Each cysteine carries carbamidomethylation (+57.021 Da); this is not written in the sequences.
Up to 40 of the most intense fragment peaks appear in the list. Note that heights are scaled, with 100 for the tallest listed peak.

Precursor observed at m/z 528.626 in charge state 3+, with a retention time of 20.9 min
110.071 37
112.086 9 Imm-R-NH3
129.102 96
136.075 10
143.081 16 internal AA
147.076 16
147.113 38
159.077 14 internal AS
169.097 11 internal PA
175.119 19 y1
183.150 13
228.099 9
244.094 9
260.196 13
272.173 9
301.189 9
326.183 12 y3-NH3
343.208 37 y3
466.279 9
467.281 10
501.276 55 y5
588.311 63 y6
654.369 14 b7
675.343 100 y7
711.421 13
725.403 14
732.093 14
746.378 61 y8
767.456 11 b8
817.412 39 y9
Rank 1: RKPASGGLAASSSAPAR (very strong)
PTMs: none
Formula: C65H114N24O22
Calculated monoisotopic mass: 1582.8540 Da
Explained intensity: 59%
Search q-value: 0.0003
Neutral mass: 1582.856 Da

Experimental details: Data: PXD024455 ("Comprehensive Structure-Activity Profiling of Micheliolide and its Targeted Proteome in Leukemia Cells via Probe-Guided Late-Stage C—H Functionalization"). The biological material was derived from Homo sapiens. Conditions of this sample: strain: M9-ENL1; material: cell lysate; extract: neutravidin pull-down with biotinylated micheliolide probe. The peptides come from proteins digested with trypsin. Data were collected with HCD fragmentation on Q Exactive Plus.